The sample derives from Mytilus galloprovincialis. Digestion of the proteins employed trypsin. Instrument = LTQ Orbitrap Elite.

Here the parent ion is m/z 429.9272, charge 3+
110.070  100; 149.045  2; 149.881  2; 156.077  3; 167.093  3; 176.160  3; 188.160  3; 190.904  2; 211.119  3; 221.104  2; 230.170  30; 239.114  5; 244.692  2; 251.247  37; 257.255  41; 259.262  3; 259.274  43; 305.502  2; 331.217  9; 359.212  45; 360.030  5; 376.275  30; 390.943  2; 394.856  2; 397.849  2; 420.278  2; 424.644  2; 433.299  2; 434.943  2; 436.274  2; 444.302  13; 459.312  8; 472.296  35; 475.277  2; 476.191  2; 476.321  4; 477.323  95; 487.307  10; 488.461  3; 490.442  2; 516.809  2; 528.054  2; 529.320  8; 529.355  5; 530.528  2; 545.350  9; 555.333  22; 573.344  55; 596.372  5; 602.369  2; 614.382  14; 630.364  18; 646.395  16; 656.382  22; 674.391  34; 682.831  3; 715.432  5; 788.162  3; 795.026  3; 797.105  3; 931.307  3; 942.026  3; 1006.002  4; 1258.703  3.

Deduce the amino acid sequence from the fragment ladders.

For precursor m/z 429.9272 and charge 3+: neutral mass 1286.760 Da.

y ladder, read from the C-terminal end, beginning with water plus a proton (19.018):
y1 376.275: +357.257 = K(+229.16)
y2 477.323: +101.048 = T
y3 614.382: +137.059 = H
y4 715.432: +101.050 = T
Delta (MH+ - last y): 572.34 = a gap that this step does not resolve

Beginning at a proton (1.007), read the b ions from the N-terminus:
b1 359.212: +358.205 = E with the terminal +229.16
b2 472.296: +113.084 = L/I
b3 573.344: +101.048 = T
b4 674.391: +101.047 = T
MH+ minus water minus the last b ion: 595.37 = a gap that this step does not resolve

Peptide: (+229.16)-EITTHTK(+229.16) | calculated mass: 1286.760 Da. The masses do not tell L from I, so that choice is not read from the ladders.

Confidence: near certain
Explained peaks:
110.070  immonium H
477.323  y2
573.344  b3
359.212  b1
472.296  b2
674.391  b4
230.170  cleaved tag
376.275  y1
656.382  b4-H2O
555.333  b3-H2O
646.395  a4
614.382  y3
444.302  a2
331.217  a1
545.350  a3
459.312  y2-H2O
239.114  internal TH
715.432  y4
596.372  y3-H2O
211.119  internal TH-CO
221.104  internal TH-H2O